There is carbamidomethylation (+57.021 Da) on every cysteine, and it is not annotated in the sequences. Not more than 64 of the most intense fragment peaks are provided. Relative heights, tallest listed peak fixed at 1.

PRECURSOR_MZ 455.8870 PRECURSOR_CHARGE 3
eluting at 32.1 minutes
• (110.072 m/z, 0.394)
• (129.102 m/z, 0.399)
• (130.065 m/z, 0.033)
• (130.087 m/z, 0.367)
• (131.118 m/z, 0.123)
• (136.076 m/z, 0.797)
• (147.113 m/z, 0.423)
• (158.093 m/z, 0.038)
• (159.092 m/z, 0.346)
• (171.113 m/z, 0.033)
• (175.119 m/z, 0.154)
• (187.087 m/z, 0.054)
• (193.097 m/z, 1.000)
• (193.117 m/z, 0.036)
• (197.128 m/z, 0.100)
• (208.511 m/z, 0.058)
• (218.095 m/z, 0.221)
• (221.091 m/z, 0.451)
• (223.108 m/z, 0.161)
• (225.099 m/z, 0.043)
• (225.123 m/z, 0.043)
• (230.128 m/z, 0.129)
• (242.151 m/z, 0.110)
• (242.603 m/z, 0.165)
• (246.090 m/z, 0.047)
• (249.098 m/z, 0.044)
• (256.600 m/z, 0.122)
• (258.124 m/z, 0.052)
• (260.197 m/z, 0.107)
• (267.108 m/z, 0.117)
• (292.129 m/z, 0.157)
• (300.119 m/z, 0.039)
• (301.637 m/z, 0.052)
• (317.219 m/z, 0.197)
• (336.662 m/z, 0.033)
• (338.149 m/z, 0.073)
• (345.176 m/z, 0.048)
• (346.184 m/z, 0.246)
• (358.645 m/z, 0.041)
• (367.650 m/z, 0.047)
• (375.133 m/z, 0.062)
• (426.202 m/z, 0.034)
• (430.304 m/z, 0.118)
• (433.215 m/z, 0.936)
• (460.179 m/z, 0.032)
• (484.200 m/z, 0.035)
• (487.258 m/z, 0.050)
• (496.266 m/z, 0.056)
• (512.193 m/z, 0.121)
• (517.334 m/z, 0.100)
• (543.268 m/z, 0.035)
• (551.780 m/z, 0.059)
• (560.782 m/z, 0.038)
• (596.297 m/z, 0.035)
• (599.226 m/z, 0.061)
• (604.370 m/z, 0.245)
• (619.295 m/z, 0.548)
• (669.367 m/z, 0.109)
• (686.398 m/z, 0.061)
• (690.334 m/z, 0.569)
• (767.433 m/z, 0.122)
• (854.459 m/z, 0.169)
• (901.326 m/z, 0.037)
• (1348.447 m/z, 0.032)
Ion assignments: y1 +K at 147.113, y2 +L at 260.197, y3 +G at 317.219, y4 +L at 430.304, y5 +S at 517.334, y6 +S at 604.370, y7 +Y at 767.433, y8 +S at 854.459, y9++ +H at 496.266, y10++ +E at 560.782, y11++ +A at 596.297, b2 +[Carbamyl]-MA at 246.090, b3 +E at 375.133, b4 +H at 512.193, b4++ at 256.600, b5 +S at 599.226, b5++ at 300.119, y1-H2O at 129.102, y1-NH3 at 130.087, y9-H2O++ at 487.258, y10-H2O++ at 551.780, a2 at 218.095, a4 at 484.200, int(AEH) at 338.149, int(SSLG) at 345.176, immonium H at 110.072, immonium Y at 136.076
Top candidate: [Carbamyl]-MAEHSYSSLGLK
Reliability: 0.85
PTMs: carbamylation on the N-terminus | Precursor error: -0.2 ppm | Share of listed intensity explained: 42% | Precursor neutral mass: 1364.639 Da

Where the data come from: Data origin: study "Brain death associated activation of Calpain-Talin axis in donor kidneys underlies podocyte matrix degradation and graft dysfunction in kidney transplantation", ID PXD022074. Species of origin: Homo sapiens. The sample: run type: fraction series; material: kidney cortex biopsy, pooled; fraction: gel slice 12. enzyme=trypsin. Recorded on Q Exactive HF.